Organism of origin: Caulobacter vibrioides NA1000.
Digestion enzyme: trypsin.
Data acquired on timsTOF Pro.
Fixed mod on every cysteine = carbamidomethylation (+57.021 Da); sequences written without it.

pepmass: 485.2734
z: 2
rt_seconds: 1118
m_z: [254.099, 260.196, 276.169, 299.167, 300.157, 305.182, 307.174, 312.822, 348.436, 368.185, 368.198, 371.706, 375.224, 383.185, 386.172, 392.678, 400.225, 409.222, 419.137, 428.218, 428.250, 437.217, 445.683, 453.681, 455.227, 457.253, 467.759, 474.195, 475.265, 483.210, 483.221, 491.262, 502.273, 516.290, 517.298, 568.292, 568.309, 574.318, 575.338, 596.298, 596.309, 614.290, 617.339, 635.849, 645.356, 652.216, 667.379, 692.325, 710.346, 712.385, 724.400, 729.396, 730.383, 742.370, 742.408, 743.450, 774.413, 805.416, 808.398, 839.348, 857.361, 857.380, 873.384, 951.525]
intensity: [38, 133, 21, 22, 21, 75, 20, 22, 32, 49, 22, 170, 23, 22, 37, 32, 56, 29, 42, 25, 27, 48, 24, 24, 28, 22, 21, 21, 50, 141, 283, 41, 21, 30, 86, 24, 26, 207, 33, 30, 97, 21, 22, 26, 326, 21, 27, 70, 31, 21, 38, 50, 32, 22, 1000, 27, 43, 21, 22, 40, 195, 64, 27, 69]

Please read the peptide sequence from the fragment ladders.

The precursor is at m/z 485.2734, its charge is 2+, and its neutral mass is 968.532 Da.

y ions, from the C-terminus, starting at water plus a proton (19.018):
y2 260.196: +241.178 = a gap that fits K + L/I (order open)
y3 375.224: +115.028 = D
y5 517.298: +142.074 = perhaps A + A
y6 574.318: +57.020 = G
y7 645.356: +71.038 = A
y8 742.408: +97.052 = P
Mass difference, last y ion to MH+: 227.13 = a gap that fits A + R, or L/I + N, or Q + V (order open)

Combined: {227.13}PAG{142.074}D{241.178}. These steps give only the mass of each gap.

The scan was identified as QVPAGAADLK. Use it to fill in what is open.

QV accounts for the 227.13 gap (calc. 227.127).
AA accounts for the 142.074 gap (calc. 142.074).
LK accounts for the 241.178 gap (calc. 241.179).
Calculated mass 968.529 Da; observed 968.532 Da.

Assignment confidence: 99%
Annotated peaks: 260.196 y2 | 300.157 int ADL | 307.174 b3-H2O | 371.706 y8 2+ | 375.224 y3 | 428.250 y4-H2O | 483.221 int PAGAAD | 517.298 y5 | 574.318 y6 | 645.356 y7 | 710.346 b8 | 724.400 y8-H2O | 742.408 y8 | 805.416 b9-H2O